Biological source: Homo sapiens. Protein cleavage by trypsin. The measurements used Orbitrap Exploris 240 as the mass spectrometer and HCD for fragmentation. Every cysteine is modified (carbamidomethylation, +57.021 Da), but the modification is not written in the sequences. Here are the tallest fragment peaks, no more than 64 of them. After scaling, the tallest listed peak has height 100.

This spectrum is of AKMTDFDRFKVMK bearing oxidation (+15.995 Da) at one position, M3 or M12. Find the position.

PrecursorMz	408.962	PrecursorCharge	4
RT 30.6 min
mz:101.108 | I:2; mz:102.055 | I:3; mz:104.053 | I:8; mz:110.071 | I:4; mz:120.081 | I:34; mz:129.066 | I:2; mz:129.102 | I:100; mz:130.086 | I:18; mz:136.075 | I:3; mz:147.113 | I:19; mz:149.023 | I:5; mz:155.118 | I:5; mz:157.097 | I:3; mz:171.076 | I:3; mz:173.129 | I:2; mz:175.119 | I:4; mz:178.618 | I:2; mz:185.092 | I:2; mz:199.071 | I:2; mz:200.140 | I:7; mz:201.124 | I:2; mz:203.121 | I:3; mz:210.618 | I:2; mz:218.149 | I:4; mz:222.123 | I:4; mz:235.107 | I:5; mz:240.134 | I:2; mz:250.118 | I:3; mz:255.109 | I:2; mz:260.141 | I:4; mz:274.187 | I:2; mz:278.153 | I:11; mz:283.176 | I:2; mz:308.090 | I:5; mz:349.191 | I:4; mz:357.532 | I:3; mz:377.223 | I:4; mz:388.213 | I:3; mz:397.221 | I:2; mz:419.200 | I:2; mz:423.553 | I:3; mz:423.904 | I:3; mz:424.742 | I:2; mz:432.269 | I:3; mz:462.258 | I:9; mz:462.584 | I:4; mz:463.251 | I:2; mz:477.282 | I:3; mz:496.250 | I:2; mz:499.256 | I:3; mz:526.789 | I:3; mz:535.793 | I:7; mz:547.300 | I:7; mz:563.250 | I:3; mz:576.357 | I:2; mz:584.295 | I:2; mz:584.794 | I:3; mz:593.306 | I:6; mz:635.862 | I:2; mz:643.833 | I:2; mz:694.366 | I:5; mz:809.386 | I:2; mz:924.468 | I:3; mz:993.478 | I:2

The peptide is AKM(ox)TDFDRFKVMK; the site is M3. The modification must be on M3, not on M12, to fit y2 at 278.153, y7 2+ at 462.258 and y8 2+ at 535.793.

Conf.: very high
Marked peaks: 101.11 imm(K), 104.05 imm(M), 120.08 imm(F), 129.10 y1-H2O, 130.09 y1-NH3, 147.11 y1, 200.14 b2, 260.14 y2-H2O, 278.15 y2, 283.18 b3-CH4SO, 357.53 y8 3+, 377.22 y3, 432.27 RFK internal, 462.26 y7 2+, 496.25 b12 3+, 526.79 y8-H2O 2+, 535.79 y8 2+, 547.30 DRFK internal, 563.25 b5, 584.30 y9-H2O 2+, 584.79 y9-NH3 2+, 593.31 y9 2+, 643.83 y10 2+